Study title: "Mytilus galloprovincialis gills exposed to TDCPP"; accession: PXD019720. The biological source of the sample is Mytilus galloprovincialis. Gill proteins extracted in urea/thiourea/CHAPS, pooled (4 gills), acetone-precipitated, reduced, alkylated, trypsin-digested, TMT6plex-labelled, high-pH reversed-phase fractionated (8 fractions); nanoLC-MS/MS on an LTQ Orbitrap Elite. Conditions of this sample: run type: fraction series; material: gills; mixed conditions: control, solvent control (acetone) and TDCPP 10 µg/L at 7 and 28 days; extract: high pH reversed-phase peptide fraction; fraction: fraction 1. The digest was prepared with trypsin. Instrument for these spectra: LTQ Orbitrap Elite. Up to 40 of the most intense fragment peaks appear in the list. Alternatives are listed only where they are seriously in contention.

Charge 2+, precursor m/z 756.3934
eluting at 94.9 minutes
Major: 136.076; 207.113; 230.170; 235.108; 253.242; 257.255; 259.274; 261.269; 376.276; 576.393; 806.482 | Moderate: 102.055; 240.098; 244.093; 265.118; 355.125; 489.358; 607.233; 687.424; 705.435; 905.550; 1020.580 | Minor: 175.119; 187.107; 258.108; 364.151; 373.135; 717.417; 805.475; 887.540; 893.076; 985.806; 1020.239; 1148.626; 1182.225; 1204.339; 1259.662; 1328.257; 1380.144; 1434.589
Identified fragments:
  376.276 y1 +K[+229.1629]
  489.358 y2 +L
  576.393 y3 +S
  705.435 y4 +E
  806.482 y5 +T
  905.550 y6 +V
  1020.580 y7 +D
  235.108 b2 +AY
  364.151 b3 +E
  607.233 b5 +QD
  687.424 y4-18
  887.540 y6-18
  1259.662 y9-18
  207.113 a2
  240.098 EQ-18 internal
  244.093 QD internal
  258.108 EQ internal
  355.125 EQD-18 internal
  373.135 EQD internal
  102.055 Imm-E
  136.076 Imm-Y
  230.170 whole tag
Candidate: AYEQDVTESLK[+229.1629]
Estimated probability: 0.99
Elemental formula: C63[13C]4H107N14[15N]O24
Monoisotopic mass: 1510.7718 Da
Error: +0.3 ppm
Intensity explained: 68%
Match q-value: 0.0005
Observed mass: 1510.772 Da